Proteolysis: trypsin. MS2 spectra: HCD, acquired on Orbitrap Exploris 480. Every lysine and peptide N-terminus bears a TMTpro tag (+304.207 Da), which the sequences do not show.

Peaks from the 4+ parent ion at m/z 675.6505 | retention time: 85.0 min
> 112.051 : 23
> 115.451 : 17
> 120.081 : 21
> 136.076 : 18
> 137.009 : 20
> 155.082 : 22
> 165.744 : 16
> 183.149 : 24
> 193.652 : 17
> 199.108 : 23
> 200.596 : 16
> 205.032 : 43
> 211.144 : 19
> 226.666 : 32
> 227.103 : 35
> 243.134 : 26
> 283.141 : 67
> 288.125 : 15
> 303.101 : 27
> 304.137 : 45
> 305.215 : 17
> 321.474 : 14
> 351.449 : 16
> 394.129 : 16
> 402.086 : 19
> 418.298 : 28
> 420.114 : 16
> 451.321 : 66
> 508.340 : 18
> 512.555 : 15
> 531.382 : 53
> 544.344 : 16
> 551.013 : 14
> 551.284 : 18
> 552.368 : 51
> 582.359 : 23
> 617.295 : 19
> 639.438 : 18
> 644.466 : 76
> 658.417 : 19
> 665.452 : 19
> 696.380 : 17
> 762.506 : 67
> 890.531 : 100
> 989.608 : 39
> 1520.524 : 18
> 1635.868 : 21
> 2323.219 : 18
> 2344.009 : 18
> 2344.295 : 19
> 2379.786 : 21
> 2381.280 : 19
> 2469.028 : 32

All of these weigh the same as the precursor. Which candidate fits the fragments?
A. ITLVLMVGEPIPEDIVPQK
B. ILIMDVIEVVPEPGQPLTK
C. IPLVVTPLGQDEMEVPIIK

ILIMDVIEVVPEPGQPLTK, candidate B. Matched b and y ions by option: 2 for A, 9 for B and 2 for C.

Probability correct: 99%
What each peak is:
283.141  int PGQ
305.215  tag ion
418.298  b1
451.321  y1
531.382  b2
552.368  y2
644.466  b3
665.452  y3
762.506  y4
890.531  b5
989.608  b6